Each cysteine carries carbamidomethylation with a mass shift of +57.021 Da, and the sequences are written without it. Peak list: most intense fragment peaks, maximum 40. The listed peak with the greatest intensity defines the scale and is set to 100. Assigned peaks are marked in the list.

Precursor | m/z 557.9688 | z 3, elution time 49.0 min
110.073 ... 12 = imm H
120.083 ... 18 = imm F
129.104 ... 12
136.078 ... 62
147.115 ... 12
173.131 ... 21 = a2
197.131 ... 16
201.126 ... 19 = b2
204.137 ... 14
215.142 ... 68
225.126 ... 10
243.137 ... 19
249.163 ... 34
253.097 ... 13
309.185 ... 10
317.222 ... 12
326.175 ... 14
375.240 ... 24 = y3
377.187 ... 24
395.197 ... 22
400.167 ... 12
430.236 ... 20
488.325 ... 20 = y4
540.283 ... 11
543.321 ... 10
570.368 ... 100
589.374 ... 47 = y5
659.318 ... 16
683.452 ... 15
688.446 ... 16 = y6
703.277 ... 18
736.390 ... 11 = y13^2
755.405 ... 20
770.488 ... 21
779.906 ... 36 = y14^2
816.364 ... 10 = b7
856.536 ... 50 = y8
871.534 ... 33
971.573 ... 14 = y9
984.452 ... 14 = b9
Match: ISDFTHDPAVTISLR 0.99
Formula: C74H118N20O24
Precursor mass error: +13.0 ppm
Matched intensity: 34%
Bond coverage: 8 of 14
Species: Carnobacterium maltaromaticum
Measured neutral mass: 1670.885 Da
Probably co-isolated: ELTSLPGVGIK (2+, m/z 557.34): y1 147.115, b2 243.137, y3 317.222, y6 570.368, y7 683.452, y8 770.488, y9 871.534

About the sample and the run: Recorded for this sample: material: bacterial cells; medium: meat simulation medium; time: exponential growth phase. Digestion enzyme: trypsin. Instrument: Q Exactive HF-X (fragmentation by HCD).